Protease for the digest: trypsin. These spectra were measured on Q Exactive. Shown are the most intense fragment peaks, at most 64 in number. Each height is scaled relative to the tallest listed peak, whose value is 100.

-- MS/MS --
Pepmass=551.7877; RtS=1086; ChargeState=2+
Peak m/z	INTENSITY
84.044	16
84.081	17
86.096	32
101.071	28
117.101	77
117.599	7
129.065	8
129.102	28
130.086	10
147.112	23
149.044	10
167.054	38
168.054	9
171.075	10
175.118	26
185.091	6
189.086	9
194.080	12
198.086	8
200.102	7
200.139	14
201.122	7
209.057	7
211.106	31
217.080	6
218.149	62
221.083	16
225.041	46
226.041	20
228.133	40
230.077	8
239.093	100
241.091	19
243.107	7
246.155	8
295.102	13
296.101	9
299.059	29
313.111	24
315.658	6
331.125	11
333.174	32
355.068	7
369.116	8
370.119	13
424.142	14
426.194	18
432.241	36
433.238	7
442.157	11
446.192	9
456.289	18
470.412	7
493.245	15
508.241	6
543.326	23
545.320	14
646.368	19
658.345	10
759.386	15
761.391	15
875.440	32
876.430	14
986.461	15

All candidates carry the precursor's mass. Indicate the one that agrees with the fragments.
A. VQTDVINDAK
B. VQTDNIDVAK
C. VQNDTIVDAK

Answer: C
Matches (b and y ions) = 5 for A, 6 for B and 9 for C.

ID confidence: near certain, 99%
Annotated peaks: 147.112 -> y(1) +K, 218.149 -> y(2) +A, 333.174 -> y(3) +D, 432.241 -> y(4) +V, 545.320 -> y(5) +I, 646.368 -> y(6) +T, 761.391 -> y(7) +D, 875.440 -> y(8) +N, 228.133 -> b(2) +VQ, 129.102 -> y(1)-H2O, 130.086 -> y(1)-NH3, 201.122 -> y(2)-NH3, 986.461 -> y(9)-NH3, 493.245 -> y(9)-H2O²⁺, 211.106 -> b(2)-NH3, 200.139 -> a(2), 313.111 -> internal-NDT-H2O, 331.125 -> internal-NDT, 84.044 -> Q-NH3 immonium, 84.081 -> K-NH3 immonium, 86.096 -> L/I immonium, 101.071 -> Q immonium